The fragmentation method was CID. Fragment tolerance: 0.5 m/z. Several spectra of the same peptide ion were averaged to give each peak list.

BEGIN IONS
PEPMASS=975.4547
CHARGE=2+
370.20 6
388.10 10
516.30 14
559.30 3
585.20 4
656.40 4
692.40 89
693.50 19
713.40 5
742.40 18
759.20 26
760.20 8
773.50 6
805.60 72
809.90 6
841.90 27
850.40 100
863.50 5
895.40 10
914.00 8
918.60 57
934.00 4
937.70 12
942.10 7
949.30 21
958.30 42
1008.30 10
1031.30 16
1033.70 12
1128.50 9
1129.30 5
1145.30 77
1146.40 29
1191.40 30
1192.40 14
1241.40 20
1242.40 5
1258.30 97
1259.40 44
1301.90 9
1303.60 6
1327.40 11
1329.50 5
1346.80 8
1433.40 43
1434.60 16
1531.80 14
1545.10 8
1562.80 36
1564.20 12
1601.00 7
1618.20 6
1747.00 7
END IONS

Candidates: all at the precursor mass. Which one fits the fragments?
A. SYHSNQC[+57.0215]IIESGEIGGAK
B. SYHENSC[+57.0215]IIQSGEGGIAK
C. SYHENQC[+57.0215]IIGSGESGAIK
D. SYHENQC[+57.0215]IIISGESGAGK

The answer is D. Count the b and y ions that match: 4 for A, 5 for B, 13 for C and 16 for D.

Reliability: 99%
Matched peaks:
m/z 370.20: b3-H2O+
m/z 388.10: b3+
m/z 516.30: y11++
m/z 692.40: y8+
m/z 693.50: y8+ isotope
m/z 742.40: b6-NH3+
m/z 759.20: b6+
m/z 760.20: b6+ isotope
m/z 805.60: y9+
m/z 809.90: b14++
m/z 850.40: y16++
m/z 918.60: y10+
m/z 1031.30: y11+
m/z 1128.50: b9-NH3+
m/z 1129.30: b9-NH3+ isotope
m/z 1145.30: b9+
m/z 1146.40: b9+ isotope
m/z 1191.40: y12+
m/z 1192.40: y12+ isotope
m/z 1241.40: b10-NH3+
m/z 1242.40: b10-NH3+ isotope
m/z 1258.30: b10+
m/z 1259.40: b10+ isotope
m/z 1327.40: b11-H2O+
m/z 1433.40: y14+
m/z 1434.60: y14+ isotope
m/z 1531.80: b13+
m/z 1562.80: y15+